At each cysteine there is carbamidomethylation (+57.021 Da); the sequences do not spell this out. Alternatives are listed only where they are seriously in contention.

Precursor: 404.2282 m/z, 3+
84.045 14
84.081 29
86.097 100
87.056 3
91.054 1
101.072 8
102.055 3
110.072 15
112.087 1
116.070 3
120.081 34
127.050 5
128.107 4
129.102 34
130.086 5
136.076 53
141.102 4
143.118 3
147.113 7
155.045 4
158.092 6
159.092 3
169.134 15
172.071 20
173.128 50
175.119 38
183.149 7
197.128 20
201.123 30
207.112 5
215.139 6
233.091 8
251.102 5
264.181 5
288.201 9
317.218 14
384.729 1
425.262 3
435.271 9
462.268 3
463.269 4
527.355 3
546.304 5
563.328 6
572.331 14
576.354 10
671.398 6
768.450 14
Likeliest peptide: SIGNAPVFHLR (0.99)
Modified residues: none
Molecular formula: C55H87N17O14
Calculated mass: 1209.6618 Da
Bond coverage: 7 of 10
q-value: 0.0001
Taxon: Arabidopsis thaliana
Order not fixed by the main ion series: S1-I2, G3-A5
Annotated peaks: 86.097: imm L/I, 87.056: imm N, 110.072: imm H, 112.087: imm R-NH3, 120.081: imm F, 158.092: y_1-NH3, 169.134: int(PV-CO), 172.071: int(GN), 173.128: a_2, 175.119: y_1, 197.128: int(PV), 201.123: b_2, 288.201: y_2, 384.729: y_6^2+, 425.262: y_3, 572.331: y_4, 671.398: y_5, 768.450: y_6

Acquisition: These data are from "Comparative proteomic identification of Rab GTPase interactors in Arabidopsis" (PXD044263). The biological material was derived from Arabidopsis thaliana. The sample: strain: Col-0; material: roots; treatment: naphthyl acetic acid; dose: 5 µM; time: 3 days after treatment (17 days growth); medium: 0.3x Murashige and Skoog, 1% sucrose, liquid; extract: anti-GFP co-immunoprecipitation of crosslinked microsomes. Proteolysis: trypsin. Source instrument: Q Exactive.